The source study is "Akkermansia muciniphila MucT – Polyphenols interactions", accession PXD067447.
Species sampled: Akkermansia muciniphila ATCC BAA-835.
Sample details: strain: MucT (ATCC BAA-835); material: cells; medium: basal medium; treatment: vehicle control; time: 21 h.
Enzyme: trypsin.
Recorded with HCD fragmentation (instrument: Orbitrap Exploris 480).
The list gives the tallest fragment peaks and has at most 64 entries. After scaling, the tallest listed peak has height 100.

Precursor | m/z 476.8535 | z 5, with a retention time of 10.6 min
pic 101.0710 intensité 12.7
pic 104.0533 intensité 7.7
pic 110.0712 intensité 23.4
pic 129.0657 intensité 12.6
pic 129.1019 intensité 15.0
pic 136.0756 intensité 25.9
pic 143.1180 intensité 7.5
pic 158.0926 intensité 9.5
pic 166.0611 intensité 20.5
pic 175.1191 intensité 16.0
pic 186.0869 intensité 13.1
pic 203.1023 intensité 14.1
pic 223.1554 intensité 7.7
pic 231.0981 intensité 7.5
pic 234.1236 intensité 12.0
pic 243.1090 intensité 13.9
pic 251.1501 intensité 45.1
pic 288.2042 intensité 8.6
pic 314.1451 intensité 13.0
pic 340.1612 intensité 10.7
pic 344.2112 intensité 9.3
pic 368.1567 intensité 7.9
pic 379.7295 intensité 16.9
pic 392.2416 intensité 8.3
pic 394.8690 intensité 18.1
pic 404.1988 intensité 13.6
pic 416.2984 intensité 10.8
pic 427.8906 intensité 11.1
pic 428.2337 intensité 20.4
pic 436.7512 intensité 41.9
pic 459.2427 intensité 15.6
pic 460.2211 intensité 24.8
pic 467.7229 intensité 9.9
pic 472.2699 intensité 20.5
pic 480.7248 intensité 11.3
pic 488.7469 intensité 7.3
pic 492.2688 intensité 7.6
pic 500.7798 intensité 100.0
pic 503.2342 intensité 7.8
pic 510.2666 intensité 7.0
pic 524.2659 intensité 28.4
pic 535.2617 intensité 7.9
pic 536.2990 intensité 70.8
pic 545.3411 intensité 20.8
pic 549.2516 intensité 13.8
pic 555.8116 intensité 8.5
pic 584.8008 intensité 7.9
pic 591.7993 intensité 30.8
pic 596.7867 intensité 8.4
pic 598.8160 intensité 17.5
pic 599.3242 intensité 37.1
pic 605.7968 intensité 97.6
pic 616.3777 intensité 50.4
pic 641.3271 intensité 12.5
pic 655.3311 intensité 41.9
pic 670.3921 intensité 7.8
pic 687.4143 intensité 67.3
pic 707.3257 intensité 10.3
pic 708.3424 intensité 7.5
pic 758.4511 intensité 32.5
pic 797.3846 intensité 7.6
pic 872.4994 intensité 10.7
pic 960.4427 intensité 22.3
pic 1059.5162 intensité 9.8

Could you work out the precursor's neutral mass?
Evaluating 5 × (m/z − 1.00728) gives 2379.231 Da.

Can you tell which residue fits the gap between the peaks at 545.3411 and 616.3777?
Difference 71.0366, in line with alanine (A) (residue mass 71.0371).

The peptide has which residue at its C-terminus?
Arginine, written R.

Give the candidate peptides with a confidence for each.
{"IHHDKHHAAYVAGANAAAEKLR": "99%"}

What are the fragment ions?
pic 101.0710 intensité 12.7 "internal AG-CO"
pic 104.0533 intensité 7.7 "unknown"
pic 110.0712 intensité 23.4 "imm(H)"
pic 129.0657 intensité 12.6 "internal AG"
pic 129.1019 intensité 15.0 "unknown"
pic 136.0756 intensité 25.9 "imm(Y)"
pic 143.1180 intensité 7.5 "unknown"
pic 158.0926 intensité 9.5 "y1-NH3"
pic 166.0611 intensité 20.5 "unknown"
pic 175.1191 intensité 16.0 "y1"
pic 186.0869 intensité 13.1 "internal AN"
pic 203.1023 intensité 14.1 "unknown"
pic 223.1554 intensité 7.7 "a2"
pic 231.0981 intensité 7.5 "unknown"
pic 234.1236 intensité 12.0 "unknown"
pic 243.1090 intensité 13.9 "internal GAN"
pic 251.1501 intensité 45.1 "b2"
pic 288.2042 intensité 8.6 "y2"
pic 314.1451 intensité 13.0 "internal AGAN"
pic 340.1612 intensité 10.7 "unknown"
pic 344.2112 intensité 9.3 "y6^2"
pic 368.1567 intensité 7.9 "unknown"
pic 379.7295 intensité 16.9 "y7^2"
pic 392.2416 intensité 8.3 "unknown"
pic 394.8690 intensité 18.1 "unknown"
pic 404.1988 intensité 13.6 "b10^3"
pic 416.2984 intensité 10.8 "y3"
pic 427.8906 intensité 11.1 "unknown"
pic 428.2337 intensité 20.4 "y8-NH3^2"
pic 436.7512 intensité 41.9 "y8^2"
pic 459.2427 intensité 15.6 "unknown"
pic 460.2211 intensité 24.8 "unknown"
pic 467.7229 intensité 9.9 "unknown"
pic 472.2699 intensité 20.5 "y9^2"
pic 480.7248 intensité 11.3 "unknown"
pic 488.7469 intensité 7.3 "b8^2"
pic 492.2688 intensité 7.6 "y10-NH3^2"
pic 500.7798 intensité 100.0 "y10^2"
pic 503.2342 intensité 7.8 "b4"
pic 510.2666 intensité 7.0 "unknown"
pic 524.2659 intensité 28.4 "b9^2"
pic 535.2617 intensité 7.9 "unknown"
pic 536.2990 intensité 70.8 "y11^2"
pic 545.3411 intensité 20.8 "y4"
pic 549.2516 intensité 13.8 "unknown"
pic 555.8116 intensité 8.5 "unknown"
pic 584.8008 intensité 7.9 "unknown"
pic 591.7993 intensité 30.8 "unknown"
pic 596.7867 intensité 8.4 "b10-H2O^2"
pic 598.8160 intensité 17.5 "unknown"
pic 599.3242 intensité 37.1 "unknown"
pic 605.7968 intensité 97.6 "b10^2"
pic 616.3777 intensité 50.4 "y5"
pic 641.3271 intensité 12.5 "unknown"
pic 655.3311 intensité 41.9 "b11^2"
pic 670.3921 intensité 7.8 "y6-NH3"
pic 687.4143 intensité 67.3 "y6"
pic 707.3257 intensité 10.3 "unknown"
pic 708.3424 intensité 7.5 "unknown"
pic 758.4511 intensité 32.5 "y7"
pic 797.3846 intensité 7.6 "unknown"
pic 872.4994 intensité 10.7 "y8"
pic 960.4427 intensité 22.3 "unknown"
pic 1059.5162 intensité 9.8 "unknown"

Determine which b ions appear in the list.
b2, b4, b8, b9, b10 and b11.

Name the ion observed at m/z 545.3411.
Ion y4 is the peak at m/z 545.3411: the last 4 residues (EKLR), charge 1+.